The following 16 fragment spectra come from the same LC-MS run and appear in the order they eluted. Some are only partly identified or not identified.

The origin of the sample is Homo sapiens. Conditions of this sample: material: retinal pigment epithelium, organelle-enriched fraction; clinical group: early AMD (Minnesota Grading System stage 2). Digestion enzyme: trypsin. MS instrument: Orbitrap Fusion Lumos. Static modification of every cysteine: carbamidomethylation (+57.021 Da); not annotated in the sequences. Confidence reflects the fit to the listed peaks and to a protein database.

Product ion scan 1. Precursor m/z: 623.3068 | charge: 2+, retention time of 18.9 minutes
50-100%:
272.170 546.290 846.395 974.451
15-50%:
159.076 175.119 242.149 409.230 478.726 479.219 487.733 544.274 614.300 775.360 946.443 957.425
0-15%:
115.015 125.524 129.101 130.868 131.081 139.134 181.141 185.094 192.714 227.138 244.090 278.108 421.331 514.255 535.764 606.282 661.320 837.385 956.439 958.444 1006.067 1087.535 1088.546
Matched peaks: y1 (175.119), y2 (272.170), y3 (409.230), y4 (546.290), y5 (661.320), y6 (775.360), y7 (846.395), y9 (1087.535), y9^2+ (544.274), b2 (159.076), b8 (837.385), b9 (974.451), y9-NH3^2+ (535.764), b9-H2O (956.439), b9-NH3 (957.425), b9-H2O^2+ (478.726), a2 (131.081), a9 (946.443), precursor-H2O^2+ (614.300), internal IQ (242.149)
Proposed sequence: SAIQANDHHPR
Assignment confidence: very high, 99%
PTMs: none
Matched intensity: 79%
Order taken from the database: S1-A2, I3-Q4

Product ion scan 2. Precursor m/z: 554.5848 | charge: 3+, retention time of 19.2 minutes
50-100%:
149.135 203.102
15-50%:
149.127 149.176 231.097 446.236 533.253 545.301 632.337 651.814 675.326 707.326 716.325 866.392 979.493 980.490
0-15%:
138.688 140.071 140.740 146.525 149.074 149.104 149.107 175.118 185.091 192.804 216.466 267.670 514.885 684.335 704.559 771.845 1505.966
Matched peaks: y1 (175.118), y4 (446.236), y5 (545.301), y6 (632.337), y11^2+ (651.814), y12^2+ (716.325), b2 (231.097), y12-H2O^2+ (707.326), y13-H2O^2+ (771.845), a2 (203.102), precursor-CH4SO^3+ (533.253)
Proposed sequence: TEEEKM[+15.9949]EHSVAAER
Assignment confidence: high, 90%
PTMs: oxidation on M6
Matched intensity: 48%
Order taken from the database: T1-E2, E4-H8, A11-E13

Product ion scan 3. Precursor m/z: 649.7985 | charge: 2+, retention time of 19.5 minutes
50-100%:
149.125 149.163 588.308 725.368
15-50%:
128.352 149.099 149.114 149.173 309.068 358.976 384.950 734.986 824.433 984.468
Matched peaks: y6 (588.308), y7 (725.368), y8 (824.433), y9 (984.468)
Proposed sequence: GEQCVHTASGPR
Assignment confidence: high, 90%
PTMs: only the fixed ones
Matched intensity: 37%
Order taken from the database: G1-Q3, T7-R12

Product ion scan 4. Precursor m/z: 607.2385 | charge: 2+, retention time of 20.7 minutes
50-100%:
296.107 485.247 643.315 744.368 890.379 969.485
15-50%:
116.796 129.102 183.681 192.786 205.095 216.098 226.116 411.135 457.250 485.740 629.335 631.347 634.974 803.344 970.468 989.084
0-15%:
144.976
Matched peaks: y5 (643.315), y6 (803.344), y7 (890.379), b3 (411.135), a2 (296.107)
Proposed sequence: CYSCPNEQR
Assignment confidence: high, 90%
PTMs: only the fixed ones
Matched intensity: 35%
Order taken from the database: C1-Y2, P5-R9

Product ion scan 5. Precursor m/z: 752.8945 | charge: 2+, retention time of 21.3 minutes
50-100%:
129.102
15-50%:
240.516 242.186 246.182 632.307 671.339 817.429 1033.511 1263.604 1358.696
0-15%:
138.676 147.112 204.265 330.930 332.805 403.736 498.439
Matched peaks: y1 (147.112), y2 (246.182), y7 (817.429), y9 (1033.511), y11 (1263.604), y11^2+ (632.307), b2 (242.186), b12 (1358.696), y1-H2O (129.102), y6-H2O (671.339)
Proposed sequence: LKTETDKENAEVK
Assignment confidence: high, 90%
PTMs: none
Matched intensity: 77%
Order taken from the database: L1-K2, T3-E4, T5-D6, K7-E11

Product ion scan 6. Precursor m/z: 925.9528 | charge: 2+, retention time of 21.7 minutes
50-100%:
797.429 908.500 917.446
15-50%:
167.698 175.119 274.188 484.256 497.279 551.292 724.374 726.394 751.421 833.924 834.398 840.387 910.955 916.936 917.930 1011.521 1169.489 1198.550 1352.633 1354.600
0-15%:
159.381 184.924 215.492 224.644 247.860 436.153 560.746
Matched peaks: y1 (175.119), y4 (497.279), y9 (1011.521), y12 (1352.633), y15^2+ (833.924), b8 (840.387), b11 (1169.489), b13 (1354.600), precursor-H2O^2+ (916.936), precursor-NH3^2+ (917.446)
Proposed sequence: SPGTRPEDEAEGKPPQR
Assignment confidence: high, 90%
PTMs: none
Matched intensity: 41%
Order taken from the database: S1-P2, G3-R5, P6-D8, E9-E11, G12-K13, P14-Q16

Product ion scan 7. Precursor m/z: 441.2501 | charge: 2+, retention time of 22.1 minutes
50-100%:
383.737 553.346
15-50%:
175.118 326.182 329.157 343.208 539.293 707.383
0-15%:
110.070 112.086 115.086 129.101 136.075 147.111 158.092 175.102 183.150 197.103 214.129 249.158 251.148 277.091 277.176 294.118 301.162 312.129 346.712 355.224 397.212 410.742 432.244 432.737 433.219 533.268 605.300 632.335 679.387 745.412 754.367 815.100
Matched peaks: y1 (175.118), y3 (343.208), y5 (553.346), y5^2+ (277.176), y6^2+ (355.224), y7^2+ (383.737), b3 (329.157), b5 (539.293), b7 (707.383), y1-NH3 (158.092), y3-NH3 (326.182), y6-NH3^2+ (346.712), b3-NH3 (312.129), a3 (301.162), a7 (679.387), precursor-H2O^2+ (432.244), precursor-NH3^2+ (432.737), internal GR (214.129), immonium R-NH3 (112.086)
Proposed sequence: DGRPLPAR
Assignment confidence: very high, 99%
PTMs: none
Matched intensity: 75%
Order taken from the database: P4-L5, P6-A7

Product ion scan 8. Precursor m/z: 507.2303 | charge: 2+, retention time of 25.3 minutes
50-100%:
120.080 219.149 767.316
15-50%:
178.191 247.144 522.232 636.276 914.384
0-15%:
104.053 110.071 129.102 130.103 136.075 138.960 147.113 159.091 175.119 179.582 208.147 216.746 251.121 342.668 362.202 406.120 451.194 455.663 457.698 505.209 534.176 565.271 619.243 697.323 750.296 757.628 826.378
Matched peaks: y1 (147.113), y3 (362.202), y4 (522.232), y5 (636.276), y6 (767.316), y7 (914.384), y7^2+ (457.698), b2 (247.144), y1-H2O (129.102), y4-NH3 (505.209), y5-NH3 (619.243), y6-NH3 (750.296), a2 (219.149), internal MNC (406.120), internal MNCQ (534.176), immonium M (104.053), immonium F (120.080)
Proposed sequence: VFMNCQSK
Assignment confidence: very high, 99%
PTMs: only the fixed ones
Matched intensity: 79%
Order taken from the database: Q6-S7

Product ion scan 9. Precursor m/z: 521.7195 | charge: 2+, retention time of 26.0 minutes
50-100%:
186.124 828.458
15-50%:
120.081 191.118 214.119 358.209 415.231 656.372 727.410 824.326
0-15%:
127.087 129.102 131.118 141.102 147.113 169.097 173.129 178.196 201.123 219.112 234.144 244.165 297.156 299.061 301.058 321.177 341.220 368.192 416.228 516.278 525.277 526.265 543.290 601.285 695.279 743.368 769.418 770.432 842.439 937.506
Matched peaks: y1 (147.113), y5 (695.279), y6 (824.326), b2 (219.112), y1-H2O (129.102), a2 (191.118), immonium F (120.081)
Proposed sequence: AFEECMQK
Assignment confidence: high, 90%
PTMs: only the fixed ones
Matched intensity: 15%
Order taken from the database: A1-F2, E4-Q7

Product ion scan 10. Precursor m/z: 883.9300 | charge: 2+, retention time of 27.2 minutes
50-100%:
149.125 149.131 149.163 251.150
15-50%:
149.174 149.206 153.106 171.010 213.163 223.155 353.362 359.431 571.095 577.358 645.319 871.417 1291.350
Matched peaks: y6 (645.319), y8 (871.417), b2 (251.150), a2 (223.155)
Proposed sequence: HLSTPSSVSPEPQDSAK
Assignment confidence: low, 60%

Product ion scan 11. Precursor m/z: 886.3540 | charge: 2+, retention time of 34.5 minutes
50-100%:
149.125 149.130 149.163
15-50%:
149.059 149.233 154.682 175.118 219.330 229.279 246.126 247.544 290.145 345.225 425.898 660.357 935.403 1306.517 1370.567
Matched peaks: y1 (175.118), y3 (345.225), y6 (660.357), y8 (935.403), a2 (246.126)
Proposed sequence: CLQCQM[+15.9949]CDPAM[+15.9949]GLR
Assignment confidence: high, 90%
PTMs: oxidation on M6 and oxidation on M11
Matched intensity: 28%
Order taken from the database: C1-M6, C7-D8, P9-M11, G12-L13

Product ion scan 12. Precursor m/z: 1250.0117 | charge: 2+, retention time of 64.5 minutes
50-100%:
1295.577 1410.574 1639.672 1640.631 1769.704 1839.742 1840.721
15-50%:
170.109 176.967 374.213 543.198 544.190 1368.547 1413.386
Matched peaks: y3 (374.213), y11 (1295.577), y12 (1410.574), y14 (1639.672), y16 (1839.742), b5-H2O (543.198), b5-NH3 (544.190)
Proposed sequence: ESQDTVAENDDGGFSEEWEAQR
Assignment confidence: low, 60%

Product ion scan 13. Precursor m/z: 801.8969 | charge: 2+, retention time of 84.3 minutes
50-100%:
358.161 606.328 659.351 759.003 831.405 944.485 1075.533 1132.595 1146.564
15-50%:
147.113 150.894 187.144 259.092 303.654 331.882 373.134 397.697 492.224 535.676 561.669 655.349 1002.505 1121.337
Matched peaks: y1 (147.113), y6 (659.351), y8 (831.405), y9 (944.485), y10 (1075.533), y11 (1146.564), b2 (259.092), b3 (358.161)
Proposed sequence: EEVVAMIGDGPCVVK
Assignment confidence: very high, 99%
PTMs: only the fixed ones
Matched intensity: 43%
Order taken from the database: G8-D9, G10-V14

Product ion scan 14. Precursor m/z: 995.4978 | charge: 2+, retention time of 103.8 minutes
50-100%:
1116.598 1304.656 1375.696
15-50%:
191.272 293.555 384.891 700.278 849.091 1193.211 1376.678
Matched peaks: y10 (1116.598), y12 (1304.656), y13 (1375.696)
Proposed sequence: IGDTDLAGMSSEQVAQVLR
Assignment confidence: low, 60%

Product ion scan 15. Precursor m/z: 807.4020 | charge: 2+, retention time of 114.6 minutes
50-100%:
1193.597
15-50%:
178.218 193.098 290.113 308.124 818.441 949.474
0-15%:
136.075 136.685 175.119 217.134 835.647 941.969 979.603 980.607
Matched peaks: y1 (175.119), y8 (818.441), y9 (949.474), y11 (1193.597), b3 (308.124), b3-H2O (290.113), a2 (193.098), immonium Y (136.075)
Proposed sequence: GYSIPFMGSDVSVVR
Assignment confidence: high, 90%
PTMs: none
Matched intensity: 73%
Order taken from the database: G1-S3, P5-F6, G8-V14

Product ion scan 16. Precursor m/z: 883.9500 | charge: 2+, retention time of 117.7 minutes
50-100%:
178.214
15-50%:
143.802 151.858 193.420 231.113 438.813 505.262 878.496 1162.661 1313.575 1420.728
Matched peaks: y5 (505.262), y8 (878.496), y11 (1162.661), y13 (1420.728)
Proposed sequence: QFAEENGLLFLEASAK
Assignment confidence: high, 90%
PTMs: none
Matched intensity: 34%
Order taken from the database: Q1-A3, N6-L8, L9-L11, E12-K16